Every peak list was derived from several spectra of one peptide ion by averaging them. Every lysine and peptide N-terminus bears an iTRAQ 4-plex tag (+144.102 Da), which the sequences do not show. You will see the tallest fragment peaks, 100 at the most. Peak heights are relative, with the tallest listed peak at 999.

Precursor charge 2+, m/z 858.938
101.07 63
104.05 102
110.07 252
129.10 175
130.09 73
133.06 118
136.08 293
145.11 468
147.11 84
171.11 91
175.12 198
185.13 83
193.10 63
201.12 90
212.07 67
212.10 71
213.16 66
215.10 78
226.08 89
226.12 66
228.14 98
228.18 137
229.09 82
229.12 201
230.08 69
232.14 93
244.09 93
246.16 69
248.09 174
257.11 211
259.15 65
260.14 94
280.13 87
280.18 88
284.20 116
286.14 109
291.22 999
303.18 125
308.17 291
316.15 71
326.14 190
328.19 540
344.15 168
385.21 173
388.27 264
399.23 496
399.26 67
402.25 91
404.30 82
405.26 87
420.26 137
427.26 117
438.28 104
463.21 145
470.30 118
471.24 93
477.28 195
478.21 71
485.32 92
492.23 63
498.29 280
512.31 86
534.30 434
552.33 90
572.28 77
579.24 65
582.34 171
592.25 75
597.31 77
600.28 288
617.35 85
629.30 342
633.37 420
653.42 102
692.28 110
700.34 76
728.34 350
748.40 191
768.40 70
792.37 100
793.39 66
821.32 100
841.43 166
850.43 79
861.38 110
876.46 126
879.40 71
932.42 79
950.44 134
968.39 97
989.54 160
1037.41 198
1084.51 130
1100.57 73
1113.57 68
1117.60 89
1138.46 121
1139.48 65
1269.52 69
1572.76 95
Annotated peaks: 291.22 (y1 +K), 420.26 (y2 +E), 477.28 (y3 +G), 534.30 (y4 +G), 633.37 (y5 +V), 748.40 (y6 +D), 876.46 (y7 +Q), 989.54 (y8 +L), 1117.60 (y9 +Q), 308.17 (b1 +Y), 471.24 (b2 +Y), 600.28 (b3 +E), 728.34 (b4 +Q), 841.43 (b5 +L), 1084.51 (b7 +QD), 402.25 (y2-H2O), 1100.57 (y9-NH3), 280.18 (a1), 572.28 (a3), 700.34 (a4), 850.43 (p-NH3++), 226.08 (int GGE-H2O), 244.09 (int GGE), 101.07 (immonium Q), 136.08 (immonium Y), 145.11 (tag ion)
Proposed peptide: YYEQLQDVGGEK (confidence 99%)
Elemental formula: C71[13C]6H117N17[15N]2O25; Theoretical neutral mass: 1715.8610 Da; Explained intensity: 38%; Bonds covered: 11 of 11; Residues the ladder does not order: none

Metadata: The sample material stems from Plasmodium falciparum. Fragmentation method: HCD.